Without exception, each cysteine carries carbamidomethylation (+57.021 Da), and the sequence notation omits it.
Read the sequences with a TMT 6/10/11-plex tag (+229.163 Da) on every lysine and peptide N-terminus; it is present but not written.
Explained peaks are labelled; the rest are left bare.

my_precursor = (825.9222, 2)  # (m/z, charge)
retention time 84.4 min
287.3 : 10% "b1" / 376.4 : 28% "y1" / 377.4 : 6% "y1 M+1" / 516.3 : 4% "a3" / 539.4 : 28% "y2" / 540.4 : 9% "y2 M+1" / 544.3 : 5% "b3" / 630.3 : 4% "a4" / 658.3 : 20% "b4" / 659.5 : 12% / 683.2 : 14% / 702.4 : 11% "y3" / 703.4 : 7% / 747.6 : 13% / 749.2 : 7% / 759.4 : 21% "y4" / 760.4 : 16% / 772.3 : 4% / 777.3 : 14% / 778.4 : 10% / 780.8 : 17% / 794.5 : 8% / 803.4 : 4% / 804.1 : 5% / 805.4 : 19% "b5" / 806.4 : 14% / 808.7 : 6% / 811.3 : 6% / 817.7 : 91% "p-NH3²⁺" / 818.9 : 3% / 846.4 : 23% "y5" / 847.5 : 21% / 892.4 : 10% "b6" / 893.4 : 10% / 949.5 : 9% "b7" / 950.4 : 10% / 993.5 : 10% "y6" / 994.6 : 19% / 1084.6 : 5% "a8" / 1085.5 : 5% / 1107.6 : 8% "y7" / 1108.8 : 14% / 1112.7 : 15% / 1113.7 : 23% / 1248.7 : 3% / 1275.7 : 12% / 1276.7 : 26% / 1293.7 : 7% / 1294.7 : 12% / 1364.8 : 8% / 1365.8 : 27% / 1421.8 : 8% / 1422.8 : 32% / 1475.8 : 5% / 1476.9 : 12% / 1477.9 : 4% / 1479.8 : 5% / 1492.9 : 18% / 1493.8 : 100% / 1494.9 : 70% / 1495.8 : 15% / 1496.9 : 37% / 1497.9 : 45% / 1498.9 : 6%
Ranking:
- GPCNFSGYYK, 99%
Formula: C70[13C]8H113N15[15N]2O20S
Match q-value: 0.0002
Order not fixed by the main ion series: P2-C3

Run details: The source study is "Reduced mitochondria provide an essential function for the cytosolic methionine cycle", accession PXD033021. Sample from Paratrimastix pyriformis. Recorded for this sample: material: cells; tmt channels: differential centrifugation subcellular fractions (LOPIT). Protease used: trypsin. Setup: Orbitrap Fusion, CID. Expect fragment mass errors of up to 0.5 m/z.